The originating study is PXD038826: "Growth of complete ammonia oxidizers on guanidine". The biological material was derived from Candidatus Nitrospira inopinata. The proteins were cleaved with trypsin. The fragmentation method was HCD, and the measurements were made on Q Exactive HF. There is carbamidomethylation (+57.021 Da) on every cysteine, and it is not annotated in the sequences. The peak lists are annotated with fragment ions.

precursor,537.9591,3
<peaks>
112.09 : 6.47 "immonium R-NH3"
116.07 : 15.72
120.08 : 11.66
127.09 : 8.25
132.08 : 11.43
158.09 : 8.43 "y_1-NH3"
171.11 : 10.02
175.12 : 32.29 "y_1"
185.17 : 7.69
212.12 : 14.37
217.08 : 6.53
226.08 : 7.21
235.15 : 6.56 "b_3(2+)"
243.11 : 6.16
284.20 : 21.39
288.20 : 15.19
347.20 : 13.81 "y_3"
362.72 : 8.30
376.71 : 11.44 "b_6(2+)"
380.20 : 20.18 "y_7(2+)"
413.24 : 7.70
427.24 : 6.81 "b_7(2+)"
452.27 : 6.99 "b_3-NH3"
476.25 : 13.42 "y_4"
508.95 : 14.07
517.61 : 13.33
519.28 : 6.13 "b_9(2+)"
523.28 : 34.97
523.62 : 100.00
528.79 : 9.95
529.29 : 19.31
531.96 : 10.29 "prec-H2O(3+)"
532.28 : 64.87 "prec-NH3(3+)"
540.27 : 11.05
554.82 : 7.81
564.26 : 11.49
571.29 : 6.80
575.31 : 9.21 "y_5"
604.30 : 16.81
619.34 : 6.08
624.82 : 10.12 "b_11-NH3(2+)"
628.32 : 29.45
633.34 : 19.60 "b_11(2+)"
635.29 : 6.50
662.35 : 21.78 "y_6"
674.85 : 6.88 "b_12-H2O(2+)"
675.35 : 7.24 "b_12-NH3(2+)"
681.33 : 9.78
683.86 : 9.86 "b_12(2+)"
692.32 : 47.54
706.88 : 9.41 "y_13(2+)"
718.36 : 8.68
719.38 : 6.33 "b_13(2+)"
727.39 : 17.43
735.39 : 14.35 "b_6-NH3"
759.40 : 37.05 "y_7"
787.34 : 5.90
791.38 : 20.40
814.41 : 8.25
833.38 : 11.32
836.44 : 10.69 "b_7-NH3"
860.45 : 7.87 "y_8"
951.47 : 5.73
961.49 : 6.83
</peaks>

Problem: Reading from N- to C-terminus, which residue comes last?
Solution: Arginine, R.

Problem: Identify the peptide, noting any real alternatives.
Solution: {"(carb)-RLRPGETPSVETAR": "85%"}

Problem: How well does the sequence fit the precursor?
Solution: Against the calculated m/z of 537.9569, the error is +4.1 ppm.

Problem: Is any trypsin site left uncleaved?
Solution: 1; cleavage was missed after R1.

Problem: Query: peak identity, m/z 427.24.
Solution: Peak at m/z 427.24, assigned b_7(2+): the first 7 residues (RLRPGET), charge 2+.

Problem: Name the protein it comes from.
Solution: DNA-directed RNA polymerase subunit beta (rpoB, A0A0S4KTQ2), residues 376 to 389.